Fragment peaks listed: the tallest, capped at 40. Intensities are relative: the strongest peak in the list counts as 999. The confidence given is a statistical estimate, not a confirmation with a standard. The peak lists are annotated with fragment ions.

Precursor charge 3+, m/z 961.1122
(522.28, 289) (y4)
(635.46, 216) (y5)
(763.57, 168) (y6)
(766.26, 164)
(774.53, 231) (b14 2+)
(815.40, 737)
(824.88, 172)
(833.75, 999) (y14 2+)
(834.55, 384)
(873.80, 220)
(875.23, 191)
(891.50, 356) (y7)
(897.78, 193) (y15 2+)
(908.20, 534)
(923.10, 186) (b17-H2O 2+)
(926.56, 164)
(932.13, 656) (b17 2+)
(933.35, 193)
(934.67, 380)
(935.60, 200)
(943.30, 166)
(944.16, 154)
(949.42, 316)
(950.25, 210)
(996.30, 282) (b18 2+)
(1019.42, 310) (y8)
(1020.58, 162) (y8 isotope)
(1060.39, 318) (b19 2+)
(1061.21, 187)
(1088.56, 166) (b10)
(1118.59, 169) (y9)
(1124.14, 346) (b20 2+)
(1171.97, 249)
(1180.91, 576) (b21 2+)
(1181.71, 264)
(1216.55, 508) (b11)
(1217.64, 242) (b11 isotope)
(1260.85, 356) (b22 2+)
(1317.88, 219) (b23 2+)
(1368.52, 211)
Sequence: KSEPETTGEEQPSFSEVQQQLC[Carbamidomethyl]NTK
Conf.: 99%
Modified residues: carbamidomethylation on C22; Calculated mass: 2880.3083 Da; Precursor mass error: +2.2 ppm; Cleavages seen: 11 of 24; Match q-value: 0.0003; Protein's organism: Mus musculus; Measured neutral mass: 2880.315 Da; Stretches of unproven order: K1-E10, P12-F14, S15-E16, T24-K25

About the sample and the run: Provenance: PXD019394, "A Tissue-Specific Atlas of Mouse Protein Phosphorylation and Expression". The sample under study is from Mus musculus. The sample: run type: fraction series; material: brain; extract: whole proteome, in-gel tryptic digest; fraction: 1. Proteolysis was carried out with trypsin. These are CID spectra acquired on LTQ Orbitrap. Low-resolution MS/MS; allow 0.5 m/z on fragment masses.